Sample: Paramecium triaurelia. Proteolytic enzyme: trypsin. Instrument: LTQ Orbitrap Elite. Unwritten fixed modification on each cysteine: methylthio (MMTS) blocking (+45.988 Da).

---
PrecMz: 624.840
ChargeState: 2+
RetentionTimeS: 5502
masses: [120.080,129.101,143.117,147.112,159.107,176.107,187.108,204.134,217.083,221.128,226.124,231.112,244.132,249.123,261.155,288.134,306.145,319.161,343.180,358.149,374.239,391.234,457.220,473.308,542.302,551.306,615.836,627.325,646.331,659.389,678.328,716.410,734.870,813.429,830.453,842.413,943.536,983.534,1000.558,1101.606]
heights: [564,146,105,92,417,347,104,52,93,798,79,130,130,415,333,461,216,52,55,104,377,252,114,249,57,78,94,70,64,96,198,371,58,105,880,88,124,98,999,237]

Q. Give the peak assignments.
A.
F immonium 120.08
y_1-18 129.10
y_1 147.11
a_2 221.13
b_2-18 231.11
y_2-17 244.13
b_2 249.12
y_2 261.16
b_3-18 288.13
b_3 306.15
int NGW 358.15
y_3 374.24
int NGWV 457.22
y_4 473.31
y_10-18(2+) 542.30
y_10(2+) 551.31
precursor-18(2+) 615.84
y_5 659.39
y_6 716.41
y_7-17 813.43
y_7 830.45
y_8 943.54
y_9-17 983.53
y_9 1000.56
y_10 1101.61

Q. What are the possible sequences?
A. FTGINGWVLNK 99%

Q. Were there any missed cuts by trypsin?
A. Zero missed sites.

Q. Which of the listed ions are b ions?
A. b2 and b3.

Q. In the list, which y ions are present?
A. y1, y2, y3, y4, y5, y6, y7, y8, y9 and y10.

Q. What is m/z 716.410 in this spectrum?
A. The peak at m/z 716.410 is the ion y_6, which here means the last 6 residues (GWVLNK), charge 1+.